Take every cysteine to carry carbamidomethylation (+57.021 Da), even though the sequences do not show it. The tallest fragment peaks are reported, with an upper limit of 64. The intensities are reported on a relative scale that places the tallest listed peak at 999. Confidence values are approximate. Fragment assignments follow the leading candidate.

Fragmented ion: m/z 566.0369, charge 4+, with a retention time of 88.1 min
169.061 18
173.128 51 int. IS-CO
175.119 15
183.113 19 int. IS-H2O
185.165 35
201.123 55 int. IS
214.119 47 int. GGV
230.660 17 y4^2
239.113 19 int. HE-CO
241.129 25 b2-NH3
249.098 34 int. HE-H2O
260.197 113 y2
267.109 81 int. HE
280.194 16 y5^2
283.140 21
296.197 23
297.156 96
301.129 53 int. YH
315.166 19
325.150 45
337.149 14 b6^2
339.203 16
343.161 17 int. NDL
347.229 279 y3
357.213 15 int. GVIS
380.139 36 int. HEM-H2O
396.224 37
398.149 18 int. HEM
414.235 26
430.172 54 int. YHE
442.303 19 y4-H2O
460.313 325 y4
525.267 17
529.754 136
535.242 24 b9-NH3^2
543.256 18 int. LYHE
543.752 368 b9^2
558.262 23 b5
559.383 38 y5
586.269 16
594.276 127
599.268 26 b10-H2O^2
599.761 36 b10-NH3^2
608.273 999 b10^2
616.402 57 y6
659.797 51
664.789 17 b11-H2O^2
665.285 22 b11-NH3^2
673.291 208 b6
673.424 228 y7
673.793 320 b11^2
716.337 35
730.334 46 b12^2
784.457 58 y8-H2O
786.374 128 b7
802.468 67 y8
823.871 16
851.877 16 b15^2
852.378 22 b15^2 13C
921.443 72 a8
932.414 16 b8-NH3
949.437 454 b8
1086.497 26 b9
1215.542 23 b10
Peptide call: TREGNDLYHEMIEGGVISLK
Match confidence: near certain, 99%
Modifications: none; Chemical formula: C97H157N27O33S; Bonds covered: 14 of 19; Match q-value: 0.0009; Neutral mass: 2260.118 Da

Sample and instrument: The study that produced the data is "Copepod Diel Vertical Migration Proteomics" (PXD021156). Conditions of this sample: organism: Pleuromamma xiphias; material: whole body (single copepod); setting: open ocean, subtropical Atlantic, plankton tow. Digested with trypsin. Acquired on Q Exactive with HCD.